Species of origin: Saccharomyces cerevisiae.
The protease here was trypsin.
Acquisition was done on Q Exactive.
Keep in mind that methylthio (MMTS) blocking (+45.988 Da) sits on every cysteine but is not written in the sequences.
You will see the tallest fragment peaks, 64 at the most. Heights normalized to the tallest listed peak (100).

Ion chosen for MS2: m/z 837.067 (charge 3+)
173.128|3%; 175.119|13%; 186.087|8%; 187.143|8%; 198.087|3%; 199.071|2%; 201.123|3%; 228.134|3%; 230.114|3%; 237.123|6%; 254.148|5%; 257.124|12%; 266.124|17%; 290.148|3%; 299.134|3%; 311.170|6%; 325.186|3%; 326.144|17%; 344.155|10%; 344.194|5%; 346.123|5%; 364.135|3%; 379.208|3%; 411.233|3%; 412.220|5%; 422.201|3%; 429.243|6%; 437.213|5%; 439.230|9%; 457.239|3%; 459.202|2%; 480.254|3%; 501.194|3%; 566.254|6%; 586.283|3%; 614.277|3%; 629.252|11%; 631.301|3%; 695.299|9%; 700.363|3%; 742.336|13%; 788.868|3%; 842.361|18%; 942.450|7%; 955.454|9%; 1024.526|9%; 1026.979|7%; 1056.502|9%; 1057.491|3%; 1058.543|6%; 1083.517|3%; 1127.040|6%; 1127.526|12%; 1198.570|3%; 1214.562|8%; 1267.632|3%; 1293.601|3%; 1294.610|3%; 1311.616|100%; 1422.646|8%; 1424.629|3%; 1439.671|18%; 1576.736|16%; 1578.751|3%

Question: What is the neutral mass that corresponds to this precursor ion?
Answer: 2508.179 Da, the result of (m/z minus 1.00728) times 3.

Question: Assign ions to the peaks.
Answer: 175.119: y(1) +R, 290.148: y(2) +D, 437.213: y(3) +F, 566.254: y(4) +E, 695.299: y(5) +E, 842.361: y(6) +F, 955.454: y(7) +L, 1056.502: y(8) +T, 1127.526: y(9) +A, 1214.562: y(10) +S, 1311.616: y(11) +P, 1439.671: y(12) +Q, 1576.736: y(13) +H, 788.868: y(13)(2+), 1026.979: y(17)(2+), 1083.517: y(18)(2+) +I, 1127.040: y(19)(2+) +S, 257.124: b(3) +AGQ, 344.155: b(4) +S, 457.239: b(5) +I, 1198.570: b(11), 1293.601: y(11)-H2O, 1294.610: y(11)-NH3, 1422.646: y(12)-NH3, 326.144: b(4)-H2O, 439.230: b(5)-H2O, 429.243: a(5), 173.128: int(SI-CO), 186.087: int(GQ), 201.123: int(SI), 266.124: int(HQ), 346.123: int(LCT-H2O), 364.135: int(LCT), 379.208: int(IHQ), 480.254: int(TIHQ), 501.194: int(CTIH)

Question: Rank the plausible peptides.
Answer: AGQSILCTIHQPSATLFEEFDR, probability 0.99

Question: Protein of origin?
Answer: Protein SNQ2 (SNQ2, P32568), residues 1042 to 1063.

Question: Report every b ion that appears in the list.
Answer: b3, b4, b5 and b11.

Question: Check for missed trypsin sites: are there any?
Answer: None present.